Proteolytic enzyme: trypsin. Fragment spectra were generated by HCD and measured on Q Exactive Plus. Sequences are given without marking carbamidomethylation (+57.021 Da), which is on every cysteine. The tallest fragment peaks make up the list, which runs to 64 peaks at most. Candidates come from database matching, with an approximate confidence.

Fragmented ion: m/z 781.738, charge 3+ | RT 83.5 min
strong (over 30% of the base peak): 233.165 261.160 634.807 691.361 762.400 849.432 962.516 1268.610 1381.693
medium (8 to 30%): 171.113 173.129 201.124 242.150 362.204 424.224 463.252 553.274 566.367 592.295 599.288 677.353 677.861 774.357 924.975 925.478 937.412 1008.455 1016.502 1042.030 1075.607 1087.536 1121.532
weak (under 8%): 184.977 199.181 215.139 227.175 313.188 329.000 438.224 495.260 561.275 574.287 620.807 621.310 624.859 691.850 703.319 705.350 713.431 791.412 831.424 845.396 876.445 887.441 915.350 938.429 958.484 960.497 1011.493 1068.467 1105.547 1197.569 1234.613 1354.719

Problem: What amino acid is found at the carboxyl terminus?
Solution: Residue: lysine (K).

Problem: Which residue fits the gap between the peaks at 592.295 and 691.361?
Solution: Between the peaks lies a gap of 99.066, matching valine (V), for which the residue mass is 99.068.

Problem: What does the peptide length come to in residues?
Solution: The peptide has 22 residues.

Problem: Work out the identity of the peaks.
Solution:
171.113 internal-AV
173.129 internal-IS-CO
199.181 internal-II-CO
201.124 internal-IS
227.175 internal-II
233.165 a(2)
261.160 b(2)
362.204 y(3)
424.224 b(3)
463.252 y(4)
495.260 b(4)
574.287 y(5)-H2O
592.295 y(5)
599.288 b(11)^2+
634.807 b(12)^2+
691.361 y(6)
762.400 y(7)
791.412 b(15)^2+
831.424 y(8)-H2O
849.432 y(8)
924.975 y(18)^2+
925.478 y(18)^2+ M+1
960.497 y(19)^2+
962.516 y(9)
1042.030 y(20)^2+
1075.607 y(10)
1197.569 b(11)
1268.610 b(12)
1381.693 b(13)

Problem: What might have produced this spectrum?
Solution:
- FLYAPHGPQADAIISAVETNTK [0.99]

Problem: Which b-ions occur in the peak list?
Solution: b2, b3, b4, b11, b12, b13 and b15.

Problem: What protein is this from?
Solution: Receptor expression-enhancing protein (WBGene00102282, A0A2A6C5B5, Pristionchus pacificus), residues 48 to 69.

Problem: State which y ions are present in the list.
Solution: y3, y4, y5, y6, y7, y8, y9, y10, y18, y19 and y20.

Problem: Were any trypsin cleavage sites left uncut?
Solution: Missed sites: 0.